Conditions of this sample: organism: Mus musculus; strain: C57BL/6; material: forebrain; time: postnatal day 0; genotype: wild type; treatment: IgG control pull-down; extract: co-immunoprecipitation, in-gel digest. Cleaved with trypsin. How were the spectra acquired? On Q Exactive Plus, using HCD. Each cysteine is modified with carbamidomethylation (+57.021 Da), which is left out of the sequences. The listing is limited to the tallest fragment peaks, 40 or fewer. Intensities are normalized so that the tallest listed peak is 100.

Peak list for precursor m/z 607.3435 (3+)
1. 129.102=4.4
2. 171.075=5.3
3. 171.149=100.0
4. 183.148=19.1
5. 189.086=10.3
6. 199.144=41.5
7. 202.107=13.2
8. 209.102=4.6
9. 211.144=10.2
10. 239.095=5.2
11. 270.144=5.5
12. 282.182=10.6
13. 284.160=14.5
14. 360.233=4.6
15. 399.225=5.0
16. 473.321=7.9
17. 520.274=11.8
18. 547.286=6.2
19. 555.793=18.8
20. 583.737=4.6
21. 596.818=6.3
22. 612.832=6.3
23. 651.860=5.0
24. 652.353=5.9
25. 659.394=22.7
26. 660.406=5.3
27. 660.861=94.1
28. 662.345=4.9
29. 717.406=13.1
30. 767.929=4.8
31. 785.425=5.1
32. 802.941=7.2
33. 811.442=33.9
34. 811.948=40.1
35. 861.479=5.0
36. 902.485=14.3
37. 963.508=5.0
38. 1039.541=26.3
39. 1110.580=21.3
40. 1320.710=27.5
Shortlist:
- VVSTLPIAHQDWLRGK (high, 99%)
Modified residues: none | Chemical formula: C83H134N24O22 | Calculated mass: 1819.0105 Da | Precursor error: -1.0 ppm | Bonds covered: 10 of 15 | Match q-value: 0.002 | Precursor neutral mass: 1819.009 Da | Residues the ladder does not order: P6-I7, Q10-D11, R14-K16
Ions assigned:
a(2) 171.149
y(11)++ 660.861
b(2) 199.144
y(14)++ M+1 811.948
y(14)++ 811.442
y(11) 1320.710
y(8) 1039.541
y(5) 659.394
y(9) 1110.580
int. LP-CO 183.148
y(9)++ 555.793
y(7) 902.485
y(12)++ 717.406
y(8)++ 520.274
int. PIA 282.182
int. ST 189.086
int. LP 211.144
y(4) 473.321
y(14)-NH3++ 802.941
y(9)-NH3++ 547.286
y(11)-NH3++ 652.353
int. ST-H2O 171.075
int. STLP 399.225
y(11)-H2O++ 651.860
y(13)++ 767.929
y(3) 360.233
int. AH 209.102
y(1)-H2O 129.102